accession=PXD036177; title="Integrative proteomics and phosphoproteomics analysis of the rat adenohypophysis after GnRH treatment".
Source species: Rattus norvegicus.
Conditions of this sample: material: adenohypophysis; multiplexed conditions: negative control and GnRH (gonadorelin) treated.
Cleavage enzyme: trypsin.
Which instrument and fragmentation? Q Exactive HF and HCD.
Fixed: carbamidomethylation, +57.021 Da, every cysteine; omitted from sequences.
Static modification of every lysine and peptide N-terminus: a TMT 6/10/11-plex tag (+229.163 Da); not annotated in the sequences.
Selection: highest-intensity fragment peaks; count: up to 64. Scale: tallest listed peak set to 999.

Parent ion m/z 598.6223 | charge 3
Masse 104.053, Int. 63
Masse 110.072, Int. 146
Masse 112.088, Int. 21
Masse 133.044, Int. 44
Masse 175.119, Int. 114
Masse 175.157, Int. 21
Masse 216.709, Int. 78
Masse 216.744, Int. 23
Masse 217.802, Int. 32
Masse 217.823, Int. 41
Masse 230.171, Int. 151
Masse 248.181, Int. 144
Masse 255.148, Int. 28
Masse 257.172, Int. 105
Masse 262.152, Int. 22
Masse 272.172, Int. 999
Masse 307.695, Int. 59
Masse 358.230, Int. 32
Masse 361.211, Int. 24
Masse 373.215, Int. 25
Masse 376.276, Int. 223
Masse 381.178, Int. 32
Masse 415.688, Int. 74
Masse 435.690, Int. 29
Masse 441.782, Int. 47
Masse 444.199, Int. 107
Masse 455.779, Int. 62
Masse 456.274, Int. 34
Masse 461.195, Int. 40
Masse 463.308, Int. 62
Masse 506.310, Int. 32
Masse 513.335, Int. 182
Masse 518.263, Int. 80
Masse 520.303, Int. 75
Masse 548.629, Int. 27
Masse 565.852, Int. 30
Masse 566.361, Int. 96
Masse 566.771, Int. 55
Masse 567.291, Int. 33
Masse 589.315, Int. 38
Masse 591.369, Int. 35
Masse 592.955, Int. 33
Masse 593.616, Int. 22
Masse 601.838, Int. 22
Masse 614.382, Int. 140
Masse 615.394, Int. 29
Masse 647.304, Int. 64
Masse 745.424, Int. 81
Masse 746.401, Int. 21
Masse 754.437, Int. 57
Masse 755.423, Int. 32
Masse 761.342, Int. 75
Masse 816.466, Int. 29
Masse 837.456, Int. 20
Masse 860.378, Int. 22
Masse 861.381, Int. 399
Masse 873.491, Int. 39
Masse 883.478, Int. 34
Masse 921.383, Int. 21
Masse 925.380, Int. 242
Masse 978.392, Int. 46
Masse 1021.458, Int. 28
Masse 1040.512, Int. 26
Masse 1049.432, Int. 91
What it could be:
* GACENCGAMTHK - secure
Formula: C66[13C]8H122N20[15N]2O23S3
Monoisotopic mass: 1792.8424 Da
Error: +1.5 ppm
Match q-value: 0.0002
From protein: Pre-mRNA-splicing factor SLU7 (Slu7, Q80ZG5)
Protein positions: 118-129
Measured neutral mass: 1792.845 Da
Interpreted peaks: 376.276 y(1) | 513.335 y(2) | 257.172 y(2)²⁺ | 614.382 y(3) | 307.695 y(3)²⁺ | 745.424 y(4) | 373.215 y(4)²⁺ | 816.466 y(5) | 873.491 y(6) | 358.230 b(2) | 518.263 b(3) | 647.304 b(4) | 761.342 b(5) | 921.383 b(6) | 978.392 b(7) | 1049.432 b(8) | 592.955 precursor-NH3³⁺ | 104.053 immonium M | 110.072 immonium H | 133.044 immonium C(cam) | 230.171 tag ion